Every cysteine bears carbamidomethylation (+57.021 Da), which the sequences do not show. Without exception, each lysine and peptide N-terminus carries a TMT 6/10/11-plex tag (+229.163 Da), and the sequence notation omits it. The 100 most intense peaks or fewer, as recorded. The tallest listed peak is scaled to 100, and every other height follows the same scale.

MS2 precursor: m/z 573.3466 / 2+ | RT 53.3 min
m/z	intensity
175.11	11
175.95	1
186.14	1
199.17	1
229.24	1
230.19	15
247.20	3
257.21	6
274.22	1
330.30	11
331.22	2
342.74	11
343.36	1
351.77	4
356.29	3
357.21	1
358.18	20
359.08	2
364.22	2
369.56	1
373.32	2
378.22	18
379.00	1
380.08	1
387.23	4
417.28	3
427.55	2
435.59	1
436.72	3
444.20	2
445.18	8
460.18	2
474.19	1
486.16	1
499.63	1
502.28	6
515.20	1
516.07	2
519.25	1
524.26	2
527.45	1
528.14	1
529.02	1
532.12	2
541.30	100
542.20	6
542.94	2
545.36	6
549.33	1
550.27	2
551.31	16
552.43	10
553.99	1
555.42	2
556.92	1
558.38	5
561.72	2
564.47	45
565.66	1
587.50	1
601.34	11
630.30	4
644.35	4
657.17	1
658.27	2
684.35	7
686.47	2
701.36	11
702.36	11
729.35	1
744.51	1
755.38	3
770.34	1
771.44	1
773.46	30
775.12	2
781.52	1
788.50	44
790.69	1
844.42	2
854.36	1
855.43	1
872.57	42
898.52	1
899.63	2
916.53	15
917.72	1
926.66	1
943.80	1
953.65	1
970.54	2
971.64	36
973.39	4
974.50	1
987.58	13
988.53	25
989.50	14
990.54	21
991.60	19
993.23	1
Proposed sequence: QSGVTAVVR (confidence 0.99)
Modified residues: only the fixed ones
Molecular formula: C46[13C]4H89N14[15N]O15
Monoisotopic mass: 1144.6767 Da
Precursor error: +1.7 ppm
Matched intensity: 45%
Backbone bonds with an ion: 8 of 8
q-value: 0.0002
Organism: Paratrimastix pyriformis
Explained peaks: [(175.11, "y1"), (257.21, "y2-NH3"), (330.30, "a1"), (356.29, "y3-NH3"), (357.21, "y3-NH3 M+1"), (358.18, "b1"), (359.08, "b1 M+1"), (417.28, "a2"), (444.20, "y4"), (445.18, "b2"), (502.28, "b3"), (545.36, "y5"), (564.47, "precursor-H2O++"), (601.34, "b4"), (644.35, "y6"), (701.36, "y7"), (702.36, "b5"), (755.38, "b6-H2O"), (773.46, "b6"), (788.50, "y8"), (872.57, "b7"), (971.64, "b8")]

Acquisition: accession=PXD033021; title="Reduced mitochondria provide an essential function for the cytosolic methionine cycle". Sample origin: Paratrimastix pyriformis. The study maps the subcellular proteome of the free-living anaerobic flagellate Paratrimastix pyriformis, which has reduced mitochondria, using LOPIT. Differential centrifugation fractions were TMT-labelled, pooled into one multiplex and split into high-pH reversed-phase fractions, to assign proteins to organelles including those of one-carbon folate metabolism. Conditions of this sample: material: cells; tmt channels: differential centrifugation subcellular fractions (LOPIT). The enzyme used for digestion was trypsin. MS instrument: Orbitrap Fusion | fragmentation: CID. Expect fragment mass errors of up to 0.5 m/z.